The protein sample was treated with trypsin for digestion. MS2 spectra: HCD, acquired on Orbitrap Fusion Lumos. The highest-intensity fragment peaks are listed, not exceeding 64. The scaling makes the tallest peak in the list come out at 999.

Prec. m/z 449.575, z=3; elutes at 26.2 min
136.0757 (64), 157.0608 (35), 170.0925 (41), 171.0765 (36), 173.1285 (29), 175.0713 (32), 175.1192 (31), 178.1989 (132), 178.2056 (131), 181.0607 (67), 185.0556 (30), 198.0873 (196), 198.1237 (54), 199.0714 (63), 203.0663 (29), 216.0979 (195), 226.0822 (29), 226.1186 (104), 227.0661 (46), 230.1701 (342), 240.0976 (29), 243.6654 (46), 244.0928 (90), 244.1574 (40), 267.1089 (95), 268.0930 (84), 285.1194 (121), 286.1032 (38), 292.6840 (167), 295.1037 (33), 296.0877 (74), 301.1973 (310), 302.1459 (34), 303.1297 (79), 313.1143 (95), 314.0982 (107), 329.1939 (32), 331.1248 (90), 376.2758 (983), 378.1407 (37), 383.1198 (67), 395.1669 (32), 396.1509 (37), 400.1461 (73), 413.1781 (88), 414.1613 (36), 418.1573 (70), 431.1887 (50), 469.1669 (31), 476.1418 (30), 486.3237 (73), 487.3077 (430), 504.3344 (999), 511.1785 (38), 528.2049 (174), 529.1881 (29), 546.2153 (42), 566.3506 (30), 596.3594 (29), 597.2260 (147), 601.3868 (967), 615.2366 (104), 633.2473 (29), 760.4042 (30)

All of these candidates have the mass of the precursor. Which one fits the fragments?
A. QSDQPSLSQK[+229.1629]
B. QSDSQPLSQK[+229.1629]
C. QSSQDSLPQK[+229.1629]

Answer: C, QSSQDSLPQK[+229.1629]. The number of matched b and y ions is 4 for A, 6 for B and 9 for C.

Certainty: high
Ions assigned:
* 157.0608 = int. SS-H2O
* 175.0713 = int. SS
* 185.0556 = int. DS-H2O
* 198.0873 = b2-H2O
* 198.1237 = int. PQ-CO
* 199.0714 = b2-NH3
* 203.0663 = int. DS
* 216.0979 = b2
* 226.1186 = int. PQ
* 230.1701 = intact tag
* 244.0928 = int. QD
* 244.1574 = y2-NH3++
* 285.1194 = b3-H2O
* 286.1032 = b3-NH3
* 292.6840 = y3-NH3++
* 301.1973 = y3++
* 303.1297 = b3
* 313.1143 = int. SQD-H2O
* 331.1248 = int. SQD
* 376.2758 = y1
* 413.1781 = b4-H2O
* 414.1613 = b4-NH3
* 418.1573 = int. SSQD
* 431.1887 = b4
* 486.3237 = y2-H2O
* 487.3077 = y2-NH3
* 504.3344 = y2
* 528.2049 = b5-H2O
* 529.1881 = b5-NH3
* 546.2153 = b5
* 601.3868 = y3
* 615.2366 = b6-H2O
* 633.2473 = b6